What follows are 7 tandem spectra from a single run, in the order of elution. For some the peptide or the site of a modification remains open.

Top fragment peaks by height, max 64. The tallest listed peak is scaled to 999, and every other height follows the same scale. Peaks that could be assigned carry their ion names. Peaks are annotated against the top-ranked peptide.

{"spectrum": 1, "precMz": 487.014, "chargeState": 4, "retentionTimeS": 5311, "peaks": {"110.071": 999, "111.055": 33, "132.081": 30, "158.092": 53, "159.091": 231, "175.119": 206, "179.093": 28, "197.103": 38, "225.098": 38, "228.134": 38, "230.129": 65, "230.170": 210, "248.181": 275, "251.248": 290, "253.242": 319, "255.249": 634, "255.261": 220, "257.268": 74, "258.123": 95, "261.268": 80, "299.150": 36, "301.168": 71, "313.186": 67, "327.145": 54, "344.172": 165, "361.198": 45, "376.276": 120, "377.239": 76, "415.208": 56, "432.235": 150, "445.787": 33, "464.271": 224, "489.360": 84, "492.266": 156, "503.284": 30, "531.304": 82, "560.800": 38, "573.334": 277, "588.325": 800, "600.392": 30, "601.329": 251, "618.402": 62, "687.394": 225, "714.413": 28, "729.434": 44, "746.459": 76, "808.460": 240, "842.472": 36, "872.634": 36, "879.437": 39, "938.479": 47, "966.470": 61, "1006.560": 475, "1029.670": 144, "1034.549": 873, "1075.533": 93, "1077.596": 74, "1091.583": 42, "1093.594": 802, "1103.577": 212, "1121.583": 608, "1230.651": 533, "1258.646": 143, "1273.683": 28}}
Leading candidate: not identified

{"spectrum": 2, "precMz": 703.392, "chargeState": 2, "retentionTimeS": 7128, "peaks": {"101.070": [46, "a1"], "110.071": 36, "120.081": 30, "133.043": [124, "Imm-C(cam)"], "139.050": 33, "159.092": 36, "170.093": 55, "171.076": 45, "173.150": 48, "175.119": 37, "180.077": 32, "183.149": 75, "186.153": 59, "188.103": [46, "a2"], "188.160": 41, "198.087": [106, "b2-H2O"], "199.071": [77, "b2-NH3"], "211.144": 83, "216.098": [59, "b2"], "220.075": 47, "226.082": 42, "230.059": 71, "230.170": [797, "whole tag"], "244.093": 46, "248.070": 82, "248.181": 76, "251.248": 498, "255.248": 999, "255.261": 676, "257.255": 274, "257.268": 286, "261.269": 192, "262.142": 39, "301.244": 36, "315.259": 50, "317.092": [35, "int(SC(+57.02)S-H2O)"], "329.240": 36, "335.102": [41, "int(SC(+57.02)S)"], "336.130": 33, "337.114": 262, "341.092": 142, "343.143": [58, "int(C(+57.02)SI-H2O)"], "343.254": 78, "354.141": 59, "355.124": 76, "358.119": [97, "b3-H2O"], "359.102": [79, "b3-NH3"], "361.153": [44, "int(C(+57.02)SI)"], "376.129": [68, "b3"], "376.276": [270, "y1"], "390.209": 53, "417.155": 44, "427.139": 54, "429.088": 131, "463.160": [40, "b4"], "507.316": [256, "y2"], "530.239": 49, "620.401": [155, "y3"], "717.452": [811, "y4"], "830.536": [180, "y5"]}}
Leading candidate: QSC(+57.02)SILPLMK(+229.16) [99%]

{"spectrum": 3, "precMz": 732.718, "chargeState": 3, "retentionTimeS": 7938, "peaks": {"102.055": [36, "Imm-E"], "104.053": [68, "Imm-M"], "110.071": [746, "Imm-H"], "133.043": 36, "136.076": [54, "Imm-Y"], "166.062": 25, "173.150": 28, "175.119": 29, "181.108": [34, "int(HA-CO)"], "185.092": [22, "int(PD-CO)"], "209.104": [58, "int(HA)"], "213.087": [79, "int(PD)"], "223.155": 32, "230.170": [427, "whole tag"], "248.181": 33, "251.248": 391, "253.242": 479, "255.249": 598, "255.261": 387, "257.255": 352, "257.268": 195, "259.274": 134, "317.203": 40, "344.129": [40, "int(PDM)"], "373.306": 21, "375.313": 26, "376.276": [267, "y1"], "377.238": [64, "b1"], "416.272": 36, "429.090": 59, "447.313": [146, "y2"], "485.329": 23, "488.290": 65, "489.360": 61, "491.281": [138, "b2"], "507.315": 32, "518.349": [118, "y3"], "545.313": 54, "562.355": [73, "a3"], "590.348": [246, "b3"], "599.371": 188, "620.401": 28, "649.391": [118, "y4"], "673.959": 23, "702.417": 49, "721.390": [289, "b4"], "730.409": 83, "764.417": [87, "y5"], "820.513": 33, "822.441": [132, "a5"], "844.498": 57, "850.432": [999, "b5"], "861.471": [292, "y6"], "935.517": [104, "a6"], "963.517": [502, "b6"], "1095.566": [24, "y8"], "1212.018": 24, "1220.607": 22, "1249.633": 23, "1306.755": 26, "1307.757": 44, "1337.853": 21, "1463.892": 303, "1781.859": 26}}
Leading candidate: (+229.16)-FNVMELHAYPDMAAK(+229.16) as its M+1 isotope [99%]

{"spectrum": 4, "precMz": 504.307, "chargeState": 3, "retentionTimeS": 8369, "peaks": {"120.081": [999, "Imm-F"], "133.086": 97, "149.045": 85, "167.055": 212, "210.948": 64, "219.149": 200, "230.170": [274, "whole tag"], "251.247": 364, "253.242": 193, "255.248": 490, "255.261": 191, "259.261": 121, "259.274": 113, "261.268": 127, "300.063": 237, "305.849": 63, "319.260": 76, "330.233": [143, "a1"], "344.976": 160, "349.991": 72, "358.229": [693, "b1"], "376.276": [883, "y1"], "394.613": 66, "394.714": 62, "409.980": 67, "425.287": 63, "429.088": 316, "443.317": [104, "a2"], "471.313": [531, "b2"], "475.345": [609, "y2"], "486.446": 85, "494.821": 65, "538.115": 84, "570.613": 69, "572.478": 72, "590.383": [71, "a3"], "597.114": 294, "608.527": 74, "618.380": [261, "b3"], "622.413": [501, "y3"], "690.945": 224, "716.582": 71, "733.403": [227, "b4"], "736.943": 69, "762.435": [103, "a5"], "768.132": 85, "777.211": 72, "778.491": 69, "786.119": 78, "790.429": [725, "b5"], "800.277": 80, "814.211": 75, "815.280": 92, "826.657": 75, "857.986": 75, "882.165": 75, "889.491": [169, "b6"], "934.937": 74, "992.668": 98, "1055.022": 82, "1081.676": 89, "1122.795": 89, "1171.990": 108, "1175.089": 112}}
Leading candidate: (+229.16)-QIFN(+0.98)GVFVK(+229.16) [99%]

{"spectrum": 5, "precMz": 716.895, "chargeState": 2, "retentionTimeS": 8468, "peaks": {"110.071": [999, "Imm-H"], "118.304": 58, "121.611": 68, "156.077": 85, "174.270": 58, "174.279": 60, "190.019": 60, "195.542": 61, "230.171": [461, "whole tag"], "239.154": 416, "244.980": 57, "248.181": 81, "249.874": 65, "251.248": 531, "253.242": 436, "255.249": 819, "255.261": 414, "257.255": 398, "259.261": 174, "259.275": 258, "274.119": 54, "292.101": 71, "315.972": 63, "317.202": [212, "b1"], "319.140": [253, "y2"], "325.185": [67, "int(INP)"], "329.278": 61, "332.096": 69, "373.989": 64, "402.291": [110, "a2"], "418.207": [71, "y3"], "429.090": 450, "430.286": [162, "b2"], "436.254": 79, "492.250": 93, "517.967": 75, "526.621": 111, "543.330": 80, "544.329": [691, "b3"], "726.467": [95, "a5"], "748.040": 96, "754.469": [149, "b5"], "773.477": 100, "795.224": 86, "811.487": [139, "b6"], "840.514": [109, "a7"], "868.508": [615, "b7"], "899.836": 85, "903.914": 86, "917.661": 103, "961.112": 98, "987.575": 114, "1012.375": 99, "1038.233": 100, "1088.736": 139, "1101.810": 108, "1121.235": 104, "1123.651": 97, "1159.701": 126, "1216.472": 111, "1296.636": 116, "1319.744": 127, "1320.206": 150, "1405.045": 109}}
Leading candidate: (+229.16)-SINPLGGFVHY [99%]

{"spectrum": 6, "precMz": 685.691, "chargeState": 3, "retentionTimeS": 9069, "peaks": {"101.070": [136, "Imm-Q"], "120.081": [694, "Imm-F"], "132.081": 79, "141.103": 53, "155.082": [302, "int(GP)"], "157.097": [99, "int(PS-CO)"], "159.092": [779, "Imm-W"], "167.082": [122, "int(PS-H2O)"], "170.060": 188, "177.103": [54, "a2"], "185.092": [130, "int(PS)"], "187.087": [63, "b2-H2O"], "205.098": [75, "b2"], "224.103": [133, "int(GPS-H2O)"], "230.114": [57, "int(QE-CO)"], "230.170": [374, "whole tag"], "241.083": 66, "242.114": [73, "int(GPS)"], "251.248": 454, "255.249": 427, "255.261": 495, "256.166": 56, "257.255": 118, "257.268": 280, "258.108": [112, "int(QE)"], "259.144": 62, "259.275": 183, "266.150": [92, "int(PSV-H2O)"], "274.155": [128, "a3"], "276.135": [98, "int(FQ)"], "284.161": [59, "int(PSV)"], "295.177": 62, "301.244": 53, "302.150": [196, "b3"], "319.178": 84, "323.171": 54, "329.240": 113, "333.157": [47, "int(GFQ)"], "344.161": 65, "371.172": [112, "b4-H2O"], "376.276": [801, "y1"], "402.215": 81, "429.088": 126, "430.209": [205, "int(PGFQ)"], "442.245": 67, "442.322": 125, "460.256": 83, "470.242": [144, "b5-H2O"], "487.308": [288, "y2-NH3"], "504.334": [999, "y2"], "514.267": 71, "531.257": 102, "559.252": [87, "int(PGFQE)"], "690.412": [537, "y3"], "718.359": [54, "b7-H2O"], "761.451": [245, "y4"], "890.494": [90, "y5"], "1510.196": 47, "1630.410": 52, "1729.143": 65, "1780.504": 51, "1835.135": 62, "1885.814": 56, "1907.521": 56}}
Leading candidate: FGPSVFTPGFQEAWQK(+229.16) [90%]

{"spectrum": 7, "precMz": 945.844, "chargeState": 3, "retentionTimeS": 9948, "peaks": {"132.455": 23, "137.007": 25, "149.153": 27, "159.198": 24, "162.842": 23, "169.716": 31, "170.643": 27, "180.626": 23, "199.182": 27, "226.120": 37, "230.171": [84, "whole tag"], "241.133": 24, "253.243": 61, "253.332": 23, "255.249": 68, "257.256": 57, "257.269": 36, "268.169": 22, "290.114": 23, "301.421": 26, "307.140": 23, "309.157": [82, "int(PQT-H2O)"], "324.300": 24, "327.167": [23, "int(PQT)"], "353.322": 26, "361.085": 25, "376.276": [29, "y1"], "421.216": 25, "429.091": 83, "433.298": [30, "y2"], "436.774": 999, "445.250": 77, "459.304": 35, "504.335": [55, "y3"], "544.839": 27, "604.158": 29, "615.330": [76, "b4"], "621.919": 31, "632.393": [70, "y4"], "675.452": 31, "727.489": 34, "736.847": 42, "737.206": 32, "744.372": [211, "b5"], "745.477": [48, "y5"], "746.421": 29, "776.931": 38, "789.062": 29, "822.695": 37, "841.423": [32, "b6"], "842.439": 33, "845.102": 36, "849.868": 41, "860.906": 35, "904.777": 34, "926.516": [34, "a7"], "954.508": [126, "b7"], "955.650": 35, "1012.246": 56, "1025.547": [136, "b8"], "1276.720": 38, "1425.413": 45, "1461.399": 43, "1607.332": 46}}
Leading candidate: (+229.16)-GVNDEPIAPQTFLYGC(+57.02)VLQAGK(+229.16) [90%]

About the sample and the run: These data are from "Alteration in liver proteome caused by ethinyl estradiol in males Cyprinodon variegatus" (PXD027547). Sample origin: Cyprinodon variegatus. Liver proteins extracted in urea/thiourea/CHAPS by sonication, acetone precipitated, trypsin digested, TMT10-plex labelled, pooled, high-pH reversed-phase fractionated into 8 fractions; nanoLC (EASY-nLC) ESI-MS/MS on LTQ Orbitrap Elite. The sample: run type: fraction series; material: liver; sex: male; TMT mix: 5 ethinyl estradiol 100 ng/L pools and 5 solvent control (DMSO) pools; time: 7 days exposure. Protease: trypsin. The data come from LTQ Orbitrap Elite.